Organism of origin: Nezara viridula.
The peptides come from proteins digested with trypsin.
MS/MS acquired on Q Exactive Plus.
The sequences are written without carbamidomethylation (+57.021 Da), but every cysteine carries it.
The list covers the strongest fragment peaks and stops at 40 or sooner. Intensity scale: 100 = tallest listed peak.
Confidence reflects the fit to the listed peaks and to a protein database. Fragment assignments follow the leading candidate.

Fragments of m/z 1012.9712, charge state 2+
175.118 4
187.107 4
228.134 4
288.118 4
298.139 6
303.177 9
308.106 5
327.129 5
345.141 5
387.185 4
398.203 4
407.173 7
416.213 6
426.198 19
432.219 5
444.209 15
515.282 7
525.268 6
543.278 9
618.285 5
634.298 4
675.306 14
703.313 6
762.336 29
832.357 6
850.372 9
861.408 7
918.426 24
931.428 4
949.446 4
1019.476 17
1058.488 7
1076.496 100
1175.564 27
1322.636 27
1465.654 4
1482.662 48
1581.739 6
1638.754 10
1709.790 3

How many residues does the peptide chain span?
21 residues in total.

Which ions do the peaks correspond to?
1076.50 → y12
1482.66 → y15
762.34 → y8
1175.56 → y13
1322.64 → y14
918.43 → y10
426.20 → b5-H2O
1019.48 → y11
444.21 → b5
675.31 → y7
1638.75 → y17
543.28 → b6
303.18 → y3
850.37 → b8
861.41 → y9
407.17 → internal-VCF
515.28 → a6
1058.49 → y12-H2O
298.14 → b3-H2O
416.21 → a5
832.36 → b8-H2O
703.31 → b7
525.27 → b6-H2O
1581.74 → y16
618.29 → y6
345.14 → internal-SEAG
432.22 → y4
308.11 → internal-CF
175.12 → y1
288.12 → internal-SEA
949.45 → b9
187.11 → b2
931.43 → b9-H2O
228.13 → internal-AGV
387.19 → b4
1709.79 → y18

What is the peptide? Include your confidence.
VSEAGVCFVGTGVSGGEEGAR - confident

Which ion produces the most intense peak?
Ion: y12. m/z: 1076.496. Corresponds to the last 12 residues (GTGVSGGEEGAR), charge 1+.